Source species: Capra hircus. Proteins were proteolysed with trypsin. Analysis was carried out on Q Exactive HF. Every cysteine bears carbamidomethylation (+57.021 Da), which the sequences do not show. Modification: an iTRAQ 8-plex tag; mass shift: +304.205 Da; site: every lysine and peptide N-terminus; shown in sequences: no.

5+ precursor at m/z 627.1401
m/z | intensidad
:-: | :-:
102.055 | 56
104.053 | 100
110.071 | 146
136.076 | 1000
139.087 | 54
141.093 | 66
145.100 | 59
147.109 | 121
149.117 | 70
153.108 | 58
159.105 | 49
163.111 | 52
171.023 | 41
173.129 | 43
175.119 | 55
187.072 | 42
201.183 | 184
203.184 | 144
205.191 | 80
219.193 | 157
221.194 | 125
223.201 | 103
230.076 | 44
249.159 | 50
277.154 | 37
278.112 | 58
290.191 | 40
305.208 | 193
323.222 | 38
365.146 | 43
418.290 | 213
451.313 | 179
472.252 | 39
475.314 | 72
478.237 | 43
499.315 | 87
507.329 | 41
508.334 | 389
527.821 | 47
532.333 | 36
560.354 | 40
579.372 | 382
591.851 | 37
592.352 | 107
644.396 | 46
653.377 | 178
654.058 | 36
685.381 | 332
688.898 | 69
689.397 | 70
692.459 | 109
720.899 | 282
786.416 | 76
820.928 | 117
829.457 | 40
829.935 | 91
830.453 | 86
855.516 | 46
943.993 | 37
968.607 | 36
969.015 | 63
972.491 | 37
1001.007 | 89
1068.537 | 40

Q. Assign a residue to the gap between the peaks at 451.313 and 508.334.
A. Gap: 57.021 | Match: glycine (G) | Residue mass: 57.021

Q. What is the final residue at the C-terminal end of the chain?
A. Residue: lysine (K).

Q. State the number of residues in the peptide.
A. Residues: 21.

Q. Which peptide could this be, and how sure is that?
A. IM[Oxidation]KGEADAMSLDGGYLYIAGK
ID confidence: confident, 99%

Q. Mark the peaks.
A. y1 at 451.313, y2 at 508.334, y3 at 579.372, y3 2+ at 290.191, y4 at 692.459, y5 at 855.516, y6 at 968.607, b1 at 418.290, b3 2+ at 499.315, b4 2+ at 527.821, b5 2+ at 592.352, b7 2+ at 685.381, b8 2+ at 720.899, b9 2+ at 786.416, b10 2+ at 829.935, b12 2+ at 943.993, b13 2+ at 972.491, b14 2+ at 1001.007, b10-H2O 2+ at 820.928, internal GE at 187.072, internal DGG at 230.076, internal YL-CO at 249.159, internal YL at 277.154, internal GGY at 278.112, imm(E) at 102.055, imm(M) at 104.053, imm(Y) at 136.076, whole tag at 305.208

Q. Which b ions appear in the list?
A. b1, b3, b4, b5, b7, b8, b9, b10, b12, b13 and b14.